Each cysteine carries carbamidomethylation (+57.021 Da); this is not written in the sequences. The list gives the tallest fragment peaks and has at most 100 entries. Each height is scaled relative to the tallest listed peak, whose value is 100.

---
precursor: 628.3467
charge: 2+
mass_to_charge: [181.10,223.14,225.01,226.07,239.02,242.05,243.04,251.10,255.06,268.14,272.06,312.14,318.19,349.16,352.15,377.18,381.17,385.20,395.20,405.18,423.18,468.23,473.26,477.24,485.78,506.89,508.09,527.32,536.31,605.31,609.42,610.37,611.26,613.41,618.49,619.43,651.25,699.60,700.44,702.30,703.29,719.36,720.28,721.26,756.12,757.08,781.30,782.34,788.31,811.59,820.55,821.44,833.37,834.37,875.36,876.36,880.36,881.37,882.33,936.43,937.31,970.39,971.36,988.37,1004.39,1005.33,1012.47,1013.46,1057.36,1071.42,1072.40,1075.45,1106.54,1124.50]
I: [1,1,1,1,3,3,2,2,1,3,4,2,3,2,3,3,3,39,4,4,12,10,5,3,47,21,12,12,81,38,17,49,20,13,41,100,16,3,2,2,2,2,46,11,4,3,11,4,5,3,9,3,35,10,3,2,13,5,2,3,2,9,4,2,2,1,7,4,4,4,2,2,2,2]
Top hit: ALTHIDHSLSR[Label:13C(6)] - almost certain, 99%
Mass error: +1.0 ppm | Explained intensity: 57% | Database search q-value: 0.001 | Protein: Methionine--tRNA ligase, cytoplasmic (MARS1, P56192) | Protein positions: 120-130 | Organism: Homo sapiens | Neutral mass: 1254.679 Da
Fragment assignments:
181.10: y1
251.10: y2-NH3
381.17: y3
395.20: a4
405.18: b4-H2O
423.18: b4
468.23: y4
485.78: y8^2+
527.32: y9-H2O^2+
536.31: b5 or y9^2+
605.31: y5
619.43: prec-H2O^2+
651.25: b6
702.30: y6-H2O
720.28: y6
721.26: y6 isotope
788.31: b7
833.37: y7
834.37: y7 isotope
875.36: b8
970.39: y8
971.36: y8 isotope
1071.42: y9
1072.40: y9 isotope
1075.45: b10

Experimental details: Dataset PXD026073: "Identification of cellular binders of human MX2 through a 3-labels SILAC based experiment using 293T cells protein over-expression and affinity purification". Taxon: Homo sapiens. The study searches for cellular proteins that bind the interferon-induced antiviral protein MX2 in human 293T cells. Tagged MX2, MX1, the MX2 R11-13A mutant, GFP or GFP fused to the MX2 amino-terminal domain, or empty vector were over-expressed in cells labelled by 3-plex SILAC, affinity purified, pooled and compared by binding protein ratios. Protein cleavage by trypsin. The experiment used LTQ Orbitrap Velos as its mass spectrometer. Fragment masses are of low resolution, good to about 0.5 m/z.